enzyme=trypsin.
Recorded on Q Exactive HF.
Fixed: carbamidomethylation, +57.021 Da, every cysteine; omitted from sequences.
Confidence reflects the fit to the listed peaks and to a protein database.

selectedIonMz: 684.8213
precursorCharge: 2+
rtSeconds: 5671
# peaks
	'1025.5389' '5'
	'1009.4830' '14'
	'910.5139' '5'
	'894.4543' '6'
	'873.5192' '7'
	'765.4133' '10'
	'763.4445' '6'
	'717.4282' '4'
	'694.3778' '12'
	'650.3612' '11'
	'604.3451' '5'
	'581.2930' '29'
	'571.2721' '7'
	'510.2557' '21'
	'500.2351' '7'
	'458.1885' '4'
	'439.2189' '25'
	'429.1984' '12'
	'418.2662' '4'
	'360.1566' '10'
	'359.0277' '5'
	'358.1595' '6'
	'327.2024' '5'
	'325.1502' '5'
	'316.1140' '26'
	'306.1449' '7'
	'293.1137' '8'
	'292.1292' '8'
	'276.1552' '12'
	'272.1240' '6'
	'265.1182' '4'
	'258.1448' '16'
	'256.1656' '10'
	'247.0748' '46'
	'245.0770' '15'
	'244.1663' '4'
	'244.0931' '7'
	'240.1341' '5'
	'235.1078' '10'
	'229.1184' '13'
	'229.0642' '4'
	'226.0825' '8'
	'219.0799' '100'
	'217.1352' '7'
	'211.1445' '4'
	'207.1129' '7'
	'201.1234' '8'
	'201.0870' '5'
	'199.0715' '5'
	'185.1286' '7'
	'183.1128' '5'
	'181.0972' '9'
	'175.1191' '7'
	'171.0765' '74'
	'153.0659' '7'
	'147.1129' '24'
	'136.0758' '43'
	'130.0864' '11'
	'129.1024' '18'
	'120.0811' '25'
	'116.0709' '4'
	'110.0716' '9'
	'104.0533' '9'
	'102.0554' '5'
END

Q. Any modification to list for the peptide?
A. No modifications to list.

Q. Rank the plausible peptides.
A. DMLDEAIAAYEK [99%]

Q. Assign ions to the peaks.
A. 219.08 = a(2), 247.07 = b(2), 136.08 = Imm-Y, 581.29 = y(5), 316.11 = int DEA, 439.22 = y(3), 147.11 = y(1), 510.26 = y(4), 129.10 = y(1)-18, 258.14 = y(2)-18, 245.08 = int DE, 1009.48 = y(9), 229.12 = int LD, 429.20 = int LDEA, 694.38 = y(6), 276.16 = y(2), 130.09 = y(1)-17, 360.16 = b(3), 765.41 = y(7), 256.17 = int AIA, 235.11 = int AY, 104.05 = Imm-M, 293.11 = int YE, 201.12 = int LD-28, 185.13 = int AI, 207.11 = int AY-28, 306.14 = int AAY, 358.16 = int LDE, 894.45 = y(8), 201.09 = int EA, 102.06 = Imm-E, 327.20 = int AIAA, 229.06 = b(2)-18, 265.12 = int YE-28
Another precursor seems to contribute: ENVDFIAASFVR, 2+, precursor 684.35. Ions: 175.12 = y(1), 244.09 = b(2), 458.19 = b(4), 650.36 = y(6), 763.44 = y(7), 910.51 = y(8), 1025.54 = y(9)